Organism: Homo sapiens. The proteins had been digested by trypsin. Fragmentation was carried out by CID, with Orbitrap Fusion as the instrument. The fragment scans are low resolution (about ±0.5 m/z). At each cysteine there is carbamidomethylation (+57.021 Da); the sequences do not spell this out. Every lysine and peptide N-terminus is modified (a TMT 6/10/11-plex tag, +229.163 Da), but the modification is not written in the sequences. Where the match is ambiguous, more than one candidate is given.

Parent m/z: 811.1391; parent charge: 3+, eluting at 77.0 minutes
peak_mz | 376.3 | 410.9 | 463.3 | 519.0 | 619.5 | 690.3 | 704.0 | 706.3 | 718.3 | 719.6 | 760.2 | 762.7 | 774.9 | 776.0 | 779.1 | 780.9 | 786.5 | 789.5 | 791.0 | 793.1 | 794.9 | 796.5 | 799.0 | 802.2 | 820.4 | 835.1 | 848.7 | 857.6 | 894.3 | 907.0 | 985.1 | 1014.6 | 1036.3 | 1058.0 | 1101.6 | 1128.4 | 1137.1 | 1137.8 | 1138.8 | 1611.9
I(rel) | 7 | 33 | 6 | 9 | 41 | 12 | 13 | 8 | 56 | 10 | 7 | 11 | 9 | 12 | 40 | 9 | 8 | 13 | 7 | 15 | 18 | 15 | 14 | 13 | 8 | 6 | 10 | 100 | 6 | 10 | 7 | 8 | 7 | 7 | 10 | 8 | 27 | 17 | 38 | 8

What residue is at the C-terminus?
Lysine, i.e. K.

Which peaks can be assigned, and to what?
y3^2+ 410.9, y5^2+ 519.0, b4 619.5, y8^2+ 704.0, b5 718.3, y3 820.4, y11-H2O^2+ 848.7, y11^2+ 857.6, y12^2+ 907.0, b14^2+ 985.1, y14^2+ 1014.6, y15^2+ 1058.0, b9 1138.8, b13 1611.9

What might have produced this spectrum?
SSSQVPPILQETDKSK (prob. 99%)

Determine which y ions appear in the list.
y3, y5, y8, y11, y12, y14 and y15.

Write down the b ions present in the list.
b4, b5, b9, b13 and b14.

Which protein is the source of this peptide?
Protein LYRIC (MTDH, Q86UE4), residues 532 to 547.